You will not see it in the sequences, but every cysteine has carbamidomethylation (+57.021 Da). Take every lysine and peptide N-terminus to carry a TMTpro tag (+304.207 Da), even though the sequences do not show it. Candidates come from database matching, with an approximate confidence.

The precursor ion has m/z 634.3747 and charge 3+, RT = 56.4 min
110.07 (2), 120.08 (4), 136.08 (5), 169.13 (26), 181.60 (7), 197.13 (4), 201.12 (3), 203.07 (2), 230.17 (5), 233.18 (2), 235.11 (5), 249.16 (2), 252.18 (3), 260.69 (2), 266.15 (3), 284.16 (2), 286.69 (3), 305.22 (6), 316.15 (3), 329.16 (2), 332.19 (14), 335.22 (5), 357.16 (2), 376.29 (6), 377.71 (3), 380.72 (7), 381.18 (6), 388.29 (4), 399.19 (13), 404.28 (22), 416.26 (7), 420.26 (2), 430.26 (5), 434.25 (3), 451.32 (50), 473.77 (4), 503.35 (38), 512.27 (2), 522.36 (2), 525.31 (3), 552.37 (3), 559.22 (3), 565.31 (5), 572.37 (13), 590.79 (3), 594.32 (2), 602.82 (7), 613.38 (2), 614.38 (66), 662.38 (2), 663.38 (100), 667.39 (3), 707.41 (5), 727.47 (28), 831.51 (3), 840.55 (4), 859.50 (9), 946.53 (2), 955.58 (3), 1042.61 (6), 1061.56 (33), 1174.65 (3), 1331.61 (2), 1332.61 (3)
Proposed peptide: VVCPVSDILYK - 0.99
Mods: only the fixed ones | Calculated mass: 1900.0989 Da | Matched intensity: 74% | Cleavages seen: 9 of 10 | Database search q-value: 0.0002 | Source protein: Branched-chain-amino-acid aminotransferase, cytosolic (Bcat1, P24288) | Protein positions: 336-346 | Protein's organism: Mus musculus | Termini: one end was not made by the enzyme | Residues the ladder does not order: P4-V5
Fragment ions:
  136.08 Imm-Y
  169.13 PV-CO internal
  197.13 PV internal
  203.07 SD internal
  266.15 PVS-H2O internal
  284.16 PVS internal
  305.22 tag ion
  316.15 SDI internal
  357.16 VCP internal
  376.29 a1
  399.19 PVSD internal
  404.28 b1
  451.32 y1
  503.35 b2
  512.27 PVSDI internal
  614.38 y2
  663.38 b3
  727.47 y3
  831.51 a5
  840.55 y4
  859.50 b5
  946.53 b6
  955.58 y5
  1042.61 y6
  1061.56 b7
  1174.65 b8

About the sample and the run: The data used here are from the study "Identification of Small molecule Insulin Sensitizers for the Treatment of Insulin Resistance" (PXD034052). The specimen is from Mus musculus. The digest was prepared with trypsin. The mass spectrometer used was Orbitrap Eclipse, with HCD as the fragmentation method.